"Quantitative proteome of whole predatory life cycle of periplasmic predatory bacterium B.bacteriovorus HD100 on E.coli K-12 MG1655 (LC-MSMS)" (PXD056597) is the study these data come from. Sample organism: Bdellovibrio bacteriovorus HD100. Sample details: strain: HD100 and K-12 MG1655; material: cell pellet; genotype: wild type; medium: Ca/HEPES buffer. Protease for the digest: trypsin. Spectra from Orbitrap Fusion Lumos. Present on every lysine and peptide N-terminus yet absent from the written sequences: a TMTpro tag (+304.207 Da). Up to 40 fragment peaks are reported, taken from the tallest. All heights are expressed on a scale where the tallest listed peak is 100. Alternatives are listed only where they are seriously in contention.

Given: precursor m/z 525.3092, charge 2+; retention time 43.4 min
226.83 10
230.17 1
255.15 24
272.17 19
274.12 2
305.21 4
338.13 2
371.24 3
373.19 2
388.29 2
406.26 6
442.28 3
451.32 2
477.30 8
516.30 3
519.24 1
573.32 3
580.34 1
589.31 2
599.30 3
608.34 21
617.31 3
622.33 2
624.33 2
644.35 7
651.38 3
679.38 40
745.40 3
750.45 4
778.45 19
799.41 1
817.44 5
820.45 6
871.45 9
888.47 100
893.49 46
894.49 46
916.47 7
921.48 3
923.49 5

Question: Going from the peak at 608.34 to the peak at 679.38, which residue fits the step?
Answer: Gap: 71.04 | Match: alanine (A) | Residue mass: 71.04

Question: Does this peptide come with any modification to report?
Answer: None.

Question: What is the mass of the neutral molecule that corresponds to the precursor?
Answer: 1048.604 Da; that is (m/z − 1.00728) times 2.

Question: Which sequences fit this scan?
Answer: {"TAMAVPR": 0.99}

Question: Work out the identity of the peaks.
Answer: 255.15 y2-NH3 | 272.17 y2 | 274.12 internal AMA | 305.21 tag ion | 371.24 y3 | 373.19 internal AMAV | 406.26 b1 | 442.28 y4 | 477.30 b2 | 516.30 p-H2O++ | 573.32 y5 | 580.34 a3 | 608.34 b3 | 644.35 y6 | 651.38 a4 | 679.38 b4 | 750.45 a5 | 778.45 b5

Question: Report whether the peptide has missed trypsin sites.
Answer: No site was missed.

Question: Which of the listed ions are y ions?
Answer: y2, y3, y4, y5 and y6.

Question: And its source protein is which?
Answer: Putative phosphoglycerol transferase (Bd1676, Q6MMF7), residues 291 to 297.